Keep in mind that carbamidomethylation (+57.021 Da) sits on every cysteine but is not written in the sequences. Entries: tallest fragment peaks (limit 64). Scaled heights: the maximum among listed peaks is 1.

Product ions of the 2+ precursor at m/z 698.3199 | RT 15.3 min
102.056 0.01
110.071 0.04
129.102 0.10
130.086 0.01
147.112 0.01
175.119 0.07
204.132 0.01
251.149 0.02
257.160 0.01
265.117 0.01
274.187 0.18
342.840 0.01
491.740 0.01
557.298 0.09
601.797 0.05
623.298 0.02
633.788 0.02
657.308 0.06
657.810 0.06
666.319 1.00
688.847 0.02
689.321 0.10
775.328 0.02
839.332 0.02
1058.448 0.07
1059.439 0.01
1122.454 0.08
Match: EYM(+15.99)NREPGEVR [0.90]
Modifications: oxidation on M3 | Molecular formula: C57H90N18O21S | Error: +0.3 ppm | Share of listed intensity explained: 81% | Backbone bonds with an ion: 4 of 10 | Taxon: Nasonia vitripennis | Measured neutral mass: 1394.625 Da
Annotated peaks:
102.056 0.01 <a1>
110.071 0.04 <?>
129.102 0.10 <?>
130.086 0.01 <?>
147.112 0.01 <?>
175.119 0.07 <y1>
204.132 0.01 <?>
251.149 0.02 <?>
257.160 0.01 <y2-17>
265.117 0.01 <a2>
274.187 0.18 <y2>
342.840 0.01 <?>
491.740 0.01 <?>
557.298 0.09 <y5>
601.797 0.05 <y10-64(2+)>
623.298 0.02 <?>
633.788 0.02 <y10(2+)>
657.308 0.06 <?>
657.810 0.06 <?>
666.319 1.00 <p-64(2+)>
688.847 0.02 <?>
689.321 0.10 <p-18(2+)>
775.328 0.02 <?>
839.332 0.02 <b6>
1058.448 0.07 <b9-64>
1059.439 0.01 <?>
1122.454 0.08 <b9>

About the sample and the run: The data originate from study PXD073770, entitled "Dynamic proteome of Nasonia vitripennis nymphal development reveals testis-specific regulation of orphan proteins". The sample was obtained from Nasonia vitripennis. Digested with trypsin. The mass spectrometer used for acquisition was Q Exactive HF.